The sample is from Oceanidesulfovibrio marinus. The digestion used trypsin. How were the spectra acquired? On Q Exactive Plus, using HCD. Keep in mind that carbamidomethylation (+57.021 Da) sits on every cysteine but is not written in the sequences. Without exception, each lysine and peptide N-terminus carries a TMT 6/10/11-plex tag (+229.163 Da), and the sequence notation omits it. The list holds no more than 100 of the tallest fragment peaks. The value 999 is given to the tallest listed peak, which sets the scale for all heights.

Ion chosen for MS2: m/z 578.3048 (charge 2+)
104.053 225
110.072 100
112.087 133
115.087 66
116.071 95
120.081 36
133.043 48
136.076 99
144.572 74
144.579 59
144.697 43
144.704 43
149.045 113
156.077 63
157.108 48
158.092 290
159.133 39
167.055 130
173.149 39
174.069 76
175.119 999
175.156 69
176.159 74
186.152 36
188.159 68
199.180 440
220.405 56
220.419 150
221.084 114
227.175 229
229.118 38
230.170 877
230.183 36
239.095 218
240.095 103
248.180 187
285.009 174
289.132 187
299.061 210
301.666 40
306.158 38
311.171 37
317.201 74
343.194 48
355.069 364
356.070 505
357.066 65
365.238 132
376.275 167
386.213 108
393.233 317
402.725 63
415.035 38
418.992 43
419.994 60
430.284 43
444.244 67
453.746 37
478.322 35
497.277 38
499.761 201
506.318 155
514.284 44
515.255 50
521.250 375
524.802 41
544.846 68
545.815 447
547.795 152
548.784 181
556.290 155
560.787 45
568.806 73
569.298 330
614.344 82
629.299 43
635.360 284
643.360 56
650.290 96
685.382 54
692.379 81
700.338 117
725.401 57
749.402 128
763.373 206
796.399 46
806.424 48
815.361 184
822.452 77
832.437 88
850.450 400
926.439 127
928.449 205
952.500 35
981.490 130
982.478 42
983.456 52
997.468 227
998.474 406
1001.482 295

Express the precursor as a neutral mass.
1154.595 Da, where the mass equals 2 times (m/z − 1.00728).

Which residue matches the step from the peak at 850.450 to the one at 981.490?
That is a gap of 131.040, so it matches methionine (M) (residue mass 131.040).

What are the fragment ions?
175.12 y1 +R; 306.16 y2 +M; 521.25 y5 +GGT; 650.29 y6 +E; 763.37 y7 +L; 393.23 b1 +Y; 506.32 b2 +L; 635.36 b3 +E; 692.38 b4 +G; 749.40 b5 +G; 850.45 b6 +T; 981.49 b7 +M; 157.11 y1-H2O; 158.09 y1-NH3; 289.13 y2-NH3; 832.44 b6-H2O; 365.24 a1; 478.32 a2; 822.45 a6; 569.30 precursor-H2O++; 104.05 immonium M; 112.09 immonium R-NH3; 136.08 immonium Y; 230.17 intact tag

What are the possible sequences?
YLEGGTMR (very high)